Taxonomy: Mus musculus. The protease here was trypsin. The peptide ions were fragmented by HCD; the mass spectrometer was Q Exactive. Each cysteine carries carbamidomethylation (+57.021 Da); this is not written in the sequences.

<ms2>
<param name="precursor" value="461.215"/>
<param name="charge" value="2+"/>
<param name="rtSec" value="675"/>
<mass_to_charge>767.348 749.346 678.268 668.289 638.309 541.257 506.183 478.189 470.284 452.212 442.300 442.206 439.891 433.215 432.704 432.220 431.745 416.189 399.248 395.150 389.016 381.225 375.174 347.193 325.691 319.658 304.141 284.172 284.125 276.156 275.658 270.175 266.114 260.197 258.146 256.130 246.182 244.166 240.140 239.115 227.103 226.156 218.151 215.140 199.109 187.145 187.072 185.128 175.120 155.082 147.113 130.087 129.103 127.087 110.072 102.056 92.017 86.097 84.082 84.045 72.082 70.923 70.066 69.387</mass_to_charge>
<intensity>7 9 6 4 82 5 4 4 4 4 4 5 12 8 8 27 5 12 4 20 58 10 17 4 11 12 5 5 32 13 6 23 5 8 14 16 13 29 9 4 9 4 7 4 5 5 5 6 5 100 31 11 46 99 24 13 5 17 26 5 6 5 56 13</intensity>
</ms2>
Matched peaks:
147.113	y1
244.166	y2
381.225	y3
541.257	y4
638.309	y5
319.658	y5 2+
767.348	y6
432.704	y7 2+
155.082	b2
284.125	b3
678.268	b6
129.103	y1-H2O
130.087	y1-NH3
226.156	y2-H2O
749.346	y6-H2O
375.174	y6-H2O 2+
266.114	b3-H2O
127.087	a2
256.130	a3
452.212	prec-H2O 2+
199.109	internal-PE-CO
227.103	internal-PE
395.150	internal-PCH
70.066	immonium P
84.045	immonium E-H2O
84.082	immonium K-NH3
102.056	immonium E
110.072	immonium H
Top hit: GPEPCHPK
Chance of being right: 99%
Modified residues: only the fixed ones; Formula: C39H60N12O12S; Explained intensity: 67%; Neutral mass: 920.415 Da; Residues whose order the peaks leave open: none